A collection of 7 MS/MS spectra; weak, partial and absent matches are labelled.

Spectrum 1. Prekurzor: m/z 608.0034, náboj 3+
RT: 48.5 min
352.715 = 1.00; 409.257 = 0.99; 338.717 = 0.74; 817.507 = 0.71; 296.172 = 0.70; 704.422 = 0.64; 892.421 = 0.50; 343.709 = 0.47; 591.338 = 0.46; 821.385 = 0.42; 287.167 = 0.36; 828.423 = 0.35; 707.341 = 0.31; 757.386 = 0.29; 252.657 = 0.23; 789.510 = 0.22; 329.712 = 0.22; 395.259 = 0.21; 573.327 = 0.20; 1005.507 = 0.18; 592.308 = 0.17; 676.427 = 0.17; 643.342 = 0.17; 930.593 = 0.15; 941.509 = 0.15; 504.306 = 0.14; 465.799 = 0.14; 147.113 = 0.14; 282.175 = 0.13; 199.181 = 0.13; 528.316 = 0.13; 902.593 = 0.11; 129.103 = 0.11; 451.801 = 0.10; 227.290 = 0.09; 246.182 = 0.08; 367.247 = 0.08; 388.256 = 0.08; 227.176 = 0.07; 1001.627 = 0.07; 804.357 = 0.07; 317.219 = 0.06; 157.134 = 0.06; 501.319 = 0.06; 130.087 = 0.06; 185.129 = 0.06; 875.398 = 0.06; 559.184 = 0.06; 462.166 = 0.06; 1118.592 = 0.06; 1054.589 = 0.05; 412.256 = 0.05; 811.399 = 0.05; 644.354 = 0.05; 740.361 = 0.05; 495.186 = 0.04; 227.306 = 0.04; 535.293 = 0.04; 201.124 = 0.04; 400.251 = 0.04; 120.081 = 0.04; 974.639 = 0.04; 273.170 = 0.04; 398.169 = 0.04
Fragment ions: y1 +K at 147.113; y2 +V at 246.182; y3 +A at 317.219; y4 +A at 388.256; y5 +M(ox) at 535.293; y6 +G at 592.308; y7 +N(deam) at 707.341; y8 +N at 821.385; y9 +A at 892.421; y10 +I at 1005.507; y11 +L at 1118.592; b3 +RPI at 367.247; b4 +H at 504.306; b4^2 at 252.657; b5 +S at 591.338; b5^2 at 296.172; b6 +I at 704.422; b6^2 at 352.715; b7 +L at 817.507; b7^2 at 409.257; b8 +I at 930.593; b8^2 at 465.799; b9 +A at 1001.627; b9^2 at 501.319; y1-18 at 129.103; y1-17 at 130.087; y6-64 at 528.316; y7-64 at 643.342; y8-64 at 757.386; y8-17 at 804.357; y9-64 at 828.423; y9-17 at 875.398; y10-64 at 941.509; y11-64 at 1054.589; b5-18 at 573.327; b5-18^2 at 287.167; b6-18^2 at 343.709; b7-18^2 at 400.251; a6 at 676.427; a7 at 789.510; a8 at 902.593; internal IA-28 at 157.134; internal IA at 185.129; internal IL-28 at 199.181; internal SI at 201.124; internal IL at 227.176; internal LIAN at 412.256
Best match: RPIHSILIANN(deam)GM(ox)AAVK
Confidence in the match: very high, 99%

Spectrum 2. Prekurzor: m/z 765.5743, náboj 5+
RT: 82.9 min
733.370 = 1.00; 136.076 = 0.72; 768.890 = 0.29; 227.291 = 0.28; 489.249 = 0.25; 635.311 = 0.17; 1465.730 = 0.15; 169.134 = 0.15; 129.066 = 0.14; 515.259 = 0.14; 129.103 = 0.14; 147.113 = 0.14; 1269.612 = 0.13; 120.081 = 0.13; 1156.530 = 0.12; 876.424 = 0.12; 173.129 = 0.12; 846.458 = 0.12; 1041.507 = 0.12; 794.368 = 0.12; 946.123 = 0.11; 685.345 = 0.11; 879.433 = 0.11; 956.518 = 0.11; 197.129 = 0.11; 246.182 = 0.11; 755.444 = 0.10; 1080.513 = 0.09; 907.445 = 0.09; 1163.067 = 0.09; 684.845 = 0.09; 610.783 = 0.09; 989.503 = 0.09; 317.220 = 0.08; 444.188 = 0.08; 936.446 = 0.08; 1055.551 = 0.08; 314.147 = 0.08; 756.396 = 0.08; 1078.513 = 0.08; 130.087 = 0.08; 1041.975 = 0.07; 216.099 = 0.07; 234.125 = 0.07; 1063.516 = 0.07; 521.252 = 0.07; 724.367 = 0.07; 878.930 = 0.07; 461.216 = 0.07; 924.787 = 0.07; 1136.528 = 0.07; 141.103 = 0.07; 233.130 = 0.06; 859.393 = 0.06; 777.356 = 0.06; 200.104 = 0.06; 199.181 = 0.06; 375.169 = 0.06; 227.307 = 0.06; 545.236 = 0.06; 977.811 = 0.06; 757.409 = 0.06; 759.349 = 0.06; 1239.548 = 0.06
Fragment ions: y1 +K at 147.113; y2 +V at 246.182; y3 +A at 317.220; y7 at 755.444; y9 +C(mmts)H at 1041.507; y9^2 at 521.252; y10 +D at 1156.530; y11 +L at 1269.612; y11^2 at 635.311; y12^2 +V at 684.845; y13 +P at 1465.730; y13^2 at 733.370; y13^3 at 489.249; y14^2 +A at 768.890; y16^2 +GY at 878.930; y17^2 +N(deam) at 936.446; b2 +GA at 129.066; b3 +A at 200.104; b4 +N at 314.147; b5 +F at 461.216; b8 +TSQ at 777.356; b9 +V at 876.424; b10 +I at 989.503; y1-18 at 129.103; y1-17 at 130.087; y13-18^2 at 724.367; b5-17 at 444.188; b6-17 at 545.236; b8-18 at 759.349; b9-17 at 859.393; internal PV-28 at 169.134; internal PV at 197.129; internal SQ at 216.099; internal IM(ox)N at 375.169; F immonium at 120.081; Y immonium at 136.076; y12^2 M+1 at 685.345; y16^2 M+1 at 879.433
Best match: GAANFTSQVIIM(ox)NHPGQIGN(deam)GYAPVLDC(mmts)HTSHIAVK
Confidence in the match: moderate, 80%

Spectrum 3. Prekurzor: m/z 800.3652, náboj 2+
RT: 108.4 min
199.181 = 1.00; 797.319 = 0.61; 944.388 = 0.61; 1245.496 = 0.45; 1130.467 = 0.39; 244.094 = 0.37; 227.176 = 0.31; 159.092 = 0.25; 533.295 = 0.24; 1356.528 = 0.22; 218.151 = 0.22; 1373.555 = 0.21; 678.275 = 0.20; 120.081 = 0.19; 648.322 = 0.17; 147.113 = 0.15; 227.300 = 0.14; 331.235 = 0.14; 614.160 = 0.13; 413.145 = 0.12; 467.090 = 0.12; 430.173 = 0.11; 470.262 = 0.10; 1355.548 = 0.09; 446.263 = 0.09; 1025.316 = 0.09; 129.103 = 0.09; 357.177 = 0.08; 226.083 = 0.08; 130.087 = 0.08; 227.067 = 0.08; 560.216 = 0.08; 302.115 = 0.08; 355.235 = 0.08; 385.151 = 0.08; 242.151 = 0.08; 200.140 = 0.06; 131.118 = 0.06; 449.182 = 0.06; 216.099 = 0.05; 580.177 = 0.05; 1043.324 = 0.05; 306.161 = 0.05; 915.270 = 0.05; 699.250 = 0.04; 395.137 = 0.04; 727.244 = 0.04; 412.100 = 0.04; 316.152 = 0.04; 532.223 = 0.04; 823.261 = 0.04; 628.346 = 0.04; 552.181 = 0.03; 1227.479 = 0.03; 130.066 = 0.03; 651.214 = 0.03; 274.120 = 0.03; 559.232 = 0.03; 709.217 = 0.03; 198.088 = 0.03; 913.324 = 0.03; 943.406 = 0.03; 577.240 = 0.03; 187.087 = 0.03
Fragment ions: y1 +K at 147.113; y2 +A at 218.151; y3 +I at 331.235; y4 +D at 446.263; y5 +S at 533.295; y6 +N(deam) at 648.322; y7 +C(mmts) at 797.319; y8 +F at 944.388; y9 +W at 1130.467; y10 +D at 1245.496; y11 +Q at 1373.555; b2 +LI at 227.176; b3 +Q at 355.235; b4 +D at 470.262; y1-18 at 129.103; y1-17 at 130.087; y2-18 at 200.140; y6-17^2 at 316.152; y10-18 at 1227.479; y11-18 at 1355.548; y11-17 at 1356.528; y11-18^2 at 678.275; a2 at 199.181; internal QD-28 at 216.099; internal IQ at 242.151; internal QD at 244.094; internal DW-28 at 274.120; internal DW at 302.115; internal IQD at 357.177; internal FC(mmts)N(deam) at 412.100; internal QDW at 430.173; internal DWF at 449.182; internal C(mmts)N(deam)SD at 467.090; internal QDWF at 577.240; F immonium at 120.081; W immonium at 159.092
Best match: LIQDWFC(mmts)N(deam)SDIAK
Confidence in the match: very high, 99%

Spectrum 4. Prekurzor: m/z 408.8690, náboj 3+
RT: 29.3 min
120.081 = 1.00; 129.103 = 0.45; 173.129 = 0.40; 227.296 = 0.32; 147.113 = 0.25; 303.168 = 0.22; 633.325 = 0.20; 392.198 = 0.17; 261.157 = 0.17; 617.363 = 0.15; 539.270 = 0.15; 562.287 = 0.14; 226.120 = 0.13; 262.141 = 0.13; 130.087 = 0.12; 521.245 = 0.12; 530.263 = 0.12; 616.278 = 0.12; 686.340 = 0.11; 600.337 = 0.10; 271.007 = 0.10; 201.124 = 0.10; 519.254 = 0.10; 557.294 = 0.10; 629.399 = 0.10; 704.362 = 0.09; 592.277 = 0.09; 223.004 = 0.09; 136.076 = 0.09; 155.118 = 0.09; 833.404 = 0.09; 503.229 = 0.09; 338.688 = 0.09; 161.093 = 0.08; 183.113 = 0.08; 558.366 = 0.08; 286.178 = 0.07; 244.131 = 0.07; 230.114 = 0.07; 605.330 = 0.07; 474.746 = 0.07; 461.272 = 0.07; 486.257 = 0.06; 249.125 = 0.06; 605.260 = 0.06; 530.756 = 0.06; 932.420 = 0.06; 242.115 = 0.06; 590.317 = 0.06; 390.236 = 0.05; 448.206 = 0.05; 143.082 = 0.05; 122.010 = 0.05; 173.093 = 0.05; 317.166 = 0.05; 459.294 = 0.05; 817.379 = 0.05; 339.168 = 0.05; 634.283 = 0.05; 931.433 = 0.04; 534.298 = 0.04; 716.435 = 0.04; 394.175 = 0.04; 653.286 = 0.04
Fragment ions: y1 +K at 147.113; y2 +N at 261.157; y3 +M at 392.198; y4 +E at 521.245; y5 +A at 592.277; y8^2 +K(me2)EA at 474.746; y9^2 +E at 539.270; b4 at 562.287; b5 +A at 633.325; b5^2 at 317.166; b6 +A at 704.362; b7 +E at 833.404; y1-18 at 129.103; y1-17 at 130.087; y2-17 at 244.131; y4-18 at 503.229; y9-18^2 at 530.263; y9-17^2 at 530.756; a2 at 249.125; a5 at 605.330; internal AA at 143.082; internal EK(me2) at 286.178; internal EK(me2)EA at 486.257; F immonium at 120.081
Best match: FEK(me2)EAAEMNK
Confidence in the match: high, 85%

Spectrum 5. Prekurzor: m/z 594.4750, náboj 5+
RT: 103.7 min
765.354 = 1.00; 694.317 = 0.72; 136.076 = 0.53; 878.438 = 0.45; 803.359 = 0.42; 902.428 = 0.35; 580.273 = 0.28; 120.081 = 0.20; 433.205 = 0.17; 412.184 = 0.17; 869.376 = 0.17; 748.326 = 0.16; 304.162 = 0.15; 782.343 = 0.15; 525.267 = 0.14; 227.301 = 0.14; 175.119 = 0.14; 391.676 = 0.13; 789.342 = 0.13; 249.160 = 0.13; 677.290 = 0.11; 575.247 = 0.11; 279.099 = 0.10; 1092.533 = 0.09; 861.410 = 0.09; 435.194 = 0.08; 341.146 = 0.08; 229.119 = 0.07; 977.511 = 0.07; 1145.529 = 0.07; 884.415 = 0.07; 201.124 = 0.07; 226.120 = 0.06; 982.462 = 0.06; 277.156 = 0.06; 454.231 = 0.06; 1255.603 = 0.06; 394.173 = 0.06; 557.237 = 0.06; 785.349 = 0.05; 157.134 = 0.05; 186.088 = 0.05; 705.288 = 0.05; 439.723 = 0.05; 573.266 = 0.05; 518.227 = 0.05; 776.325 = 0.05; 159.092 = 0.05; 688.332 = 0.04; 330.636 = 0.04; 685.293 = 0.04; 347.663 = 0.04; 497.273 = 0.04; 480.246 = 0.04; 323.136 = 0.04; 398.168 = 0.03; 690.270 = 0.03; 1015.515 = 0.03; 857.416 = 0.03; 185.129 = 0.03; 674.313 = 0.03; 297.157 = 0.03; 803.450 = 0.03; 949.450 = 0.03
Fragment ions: y1 +R at 175.119; y2 +E at 304.162; y4^3 +DH at 186.088; y5 +E at 685.293; y6 +P at 782.343; y6^2 at 391.676; y7 +S at 869.376; y7^2 at 435.194; y8 +L at 982.462; y9 +Y at 1145.529; y9^2 at 573.266; internal PEN-18 at 323.136; internal PEN at 341.146; internal PENG at 398.168; F immonium at 120.081; Y immonium at 136.076; W immonium at 159.092
Best match: VGWSDEISPENGFQYIYLSPEDHER with an M+1 precursor
Confidence in the match: high, 85%

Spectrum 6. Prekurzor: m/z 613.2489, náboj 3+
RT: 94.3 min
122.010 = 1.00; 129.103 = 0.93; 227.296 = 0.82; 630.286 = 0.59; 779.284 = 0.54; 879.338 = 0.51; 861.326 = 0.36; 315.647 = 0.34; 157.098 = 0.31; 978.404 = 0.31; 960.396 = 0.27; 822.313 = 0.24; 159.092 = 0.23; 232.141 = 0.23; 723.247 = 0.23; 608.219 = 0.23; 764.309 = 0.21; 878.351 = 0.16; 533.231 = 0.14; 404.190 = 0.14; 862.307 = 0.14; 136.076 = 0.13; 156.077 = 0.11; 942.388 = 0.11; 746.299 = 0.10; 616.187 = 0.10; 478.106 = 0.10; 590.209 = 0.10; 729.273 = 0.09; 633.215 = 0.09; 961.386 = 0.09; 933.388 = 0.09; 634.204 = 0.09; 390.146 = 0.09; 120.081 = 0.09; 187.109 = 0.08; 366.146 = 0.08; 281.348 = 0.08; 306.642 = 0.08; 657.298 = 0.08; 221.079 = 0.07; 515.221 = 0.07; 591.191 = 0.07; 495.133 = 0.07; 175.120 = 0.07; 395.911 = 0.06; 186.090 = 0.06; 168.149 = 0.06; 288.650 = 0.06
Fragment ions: nothing assigned
Best match: none found

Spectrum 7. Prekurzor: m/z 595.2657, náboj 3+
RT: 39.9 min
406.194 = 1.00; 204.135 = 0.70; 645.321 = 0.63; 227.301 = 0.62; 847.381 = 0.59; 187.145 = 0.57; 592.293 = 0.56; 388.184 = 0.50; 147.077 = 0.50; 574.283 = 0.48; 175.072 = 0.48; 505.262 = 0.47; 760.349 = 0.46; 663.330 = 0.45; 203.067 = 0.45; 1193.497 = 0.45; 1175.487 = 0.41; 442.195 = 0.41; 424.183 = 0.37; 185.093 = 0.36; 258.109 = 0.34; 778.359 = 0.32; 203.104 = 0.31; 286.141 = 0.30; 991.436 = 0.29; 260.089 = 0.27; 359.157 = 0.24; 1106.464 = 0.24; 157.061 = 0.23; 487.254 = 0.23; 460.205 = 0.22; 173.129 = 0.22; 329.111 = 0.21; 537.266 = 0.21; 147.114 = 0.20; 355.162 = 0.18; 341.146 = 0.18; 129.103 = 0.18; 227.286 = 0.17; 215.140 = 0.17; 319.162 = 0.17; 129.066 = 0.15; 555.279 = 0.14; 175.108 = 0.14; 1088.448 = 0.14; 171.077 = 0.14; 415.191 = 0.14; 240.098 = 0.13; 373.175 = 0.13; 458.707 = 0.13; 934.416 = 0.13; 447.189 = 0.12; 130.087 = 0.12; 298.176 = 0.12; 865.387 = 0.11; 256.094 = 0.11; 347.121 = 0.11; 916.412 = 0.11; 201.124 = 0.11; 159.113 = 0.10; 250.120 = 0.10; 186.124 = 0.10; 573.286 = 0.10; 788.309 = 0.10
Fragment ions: y1 +K at 147.114; y2 +G at 204.135; y3 +D at 319.162; y4 +S at 406.194; y5 +V at 505.262; y6 +S at 592.293; y7 +A at 663.330; y8 +D at 778.359; y9 +S at 865.387; b2 +SS at 175.072; b3 +T(-h2o) at 258.109; b4 +T at 359.157; b5 +T at 460.205; b6 +I at 573.286; y1-18 at 129.103; y1-17 at 130.087; y2-18 at 186.124; y4-18 at 388.184; y5-18 at 487.254; y6-18 at 574.283; y7-18 at 645.321; y8-18 at 760.349; y9-18 at 847.381; y10-18 at 934.416; y11-18 at 991.436; y12-18 at 1106.464; y13-18 at 1193.497; b2-18 at 157.061; b3-18 at 240.098; b4-18 at 341.146; b5-18 at 442.195; b6-18 at 555.279; a2 at 147.077; internal ST(-h2o) at 171.077; internal IS-28 at 173.129; internal TT-28 at 175.108; internal T(-h2o)T at 185.093; internal TI-28 at 187.145; internal IS at 201.124; internal SD at 203.067; internal TT at 203.104; internal TI at 215.140; internal SDG at 260.089; internal T(-h2o)TT at 286.141; internal SDGS at 347.121; internal ST(-h2o)TT at 373.175
Best match: SST(-h2o)TTISDGSSDASVSDGK
Confidence in the match: very low, 25%
Lower-ranked matches: SSTTTISDGSS(-h2o)DASVSDGK (very low, 15%); SSTTTISDGSSD(-h2o)ASVSDGK (very low, 15%); SSTTTISDGSSDAS(-h2o)VSDGK (very low, 10%)
Localization is not certain.

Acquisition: The sample originates from Arabidopsis thaliana. Conditions of this sample: strain: Col-0; material: seedlings, 7-day-old; extract: streptavidin pull-down of biotinylated proteins, on-bead trypsin digest. Proteolytic enzyme: trypsin. Instrument: Orbitrap Exploris 480; fragmentation: HCD.